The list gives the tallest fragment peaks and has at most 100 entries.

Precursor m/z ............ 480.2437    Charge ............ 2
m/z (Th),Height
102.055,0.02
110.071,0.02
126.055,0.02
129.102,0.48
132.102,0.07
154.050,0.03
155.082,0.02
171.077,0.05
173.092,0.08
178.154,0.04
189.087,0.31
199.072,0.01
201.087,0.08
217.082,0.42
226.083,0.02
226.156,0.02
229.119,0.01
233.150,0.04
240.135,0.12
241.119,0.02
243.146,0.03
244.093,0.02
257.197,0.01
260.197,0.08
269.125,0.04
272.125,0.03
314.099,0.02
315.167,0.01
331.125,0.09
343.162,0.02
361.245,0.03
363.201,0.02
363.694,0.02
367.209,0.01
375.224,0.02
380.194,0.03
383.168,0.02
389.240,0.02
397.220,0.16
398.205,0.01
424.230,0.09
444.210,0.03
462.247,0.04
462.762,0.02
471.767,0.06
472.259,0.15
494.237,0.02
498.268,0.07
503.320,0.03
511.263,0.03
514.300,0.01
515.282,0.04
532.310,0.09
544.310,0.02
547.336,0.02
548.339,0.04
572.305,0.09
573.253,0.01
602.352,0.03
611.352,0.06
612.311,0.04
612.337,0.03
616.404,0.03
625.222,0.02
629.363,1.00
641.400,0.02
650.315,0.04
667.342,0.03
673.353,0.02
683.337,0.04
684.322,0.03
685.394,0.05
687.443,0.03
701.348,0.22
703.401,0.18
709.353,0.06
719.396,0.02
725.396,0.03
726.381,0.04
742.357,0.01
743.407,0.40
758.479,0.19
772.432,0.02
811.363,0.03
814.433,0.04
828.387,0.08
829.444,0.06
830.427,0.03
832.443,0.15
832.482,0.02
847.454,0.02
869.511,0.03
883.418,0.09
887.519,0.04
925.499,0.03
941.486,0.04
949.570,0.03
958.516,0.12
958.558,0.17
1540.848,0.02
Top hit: SENPGNKTI
ID confidence: 99%
Formula: C39H66N12O16
Precursor error: +0.9 ppm
Share of listed intensity explained: 46%
Cleavages seen: 6 of 8
Protein match: Glucocorticoid receptor (NR3C1, P04150)
Protein positions: 512-520
Precursor neutral mass: 958.473 Da
Order not fixed by the main ion series: S1-E2, G5-N6
Fragment ions: imm E 102.06; y1 132.10; internal PG 155.08; a2 189.09; b2-H2O 199.07; b2 217.08; internal EN-H2O 226.08; y2 233.15; internal NK 243.15; internal EN 244.09; internal NPG 269.13; b3-NH3 314.10; b3 331.13; y3 361.25; y7-H2O^2 363.20; y7-NH3^2 363.69; internal NPGN 383.17; internal PGNK 397.22; internal PGNKT 498.27; y5-H2O 514.30; y5-NH3 515.28; y5 532.31; y6-H2O 611.35; y6-NH3 612.34; y6 629.36; y7-H2O 725.40; y7-NH3 726.38; y7 743.41; b8-NH3 811.36; b8 828.39
Probable co-eluting peptide: AEAALKKEV, charge 2, m/z 479.78; its peaks: b2 201.09; b3 272.13; b4 343.16; y3 375.22; y4 503.32; y5 616.40; y6 687.44; y7 758.48; y8 887.52

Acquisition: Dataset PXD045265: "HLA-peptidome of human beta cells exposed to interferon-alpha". The biological source of the sample is Homo sapiens. Sample details: strain: ECN90 beta-cell line; material: pancreatic beta cells; treatment: interferon-alpha; fraction: odd HPLC fractions pool. The analysis was done without digesting the sample with a protease. Spectrometer: Q Exactive HF.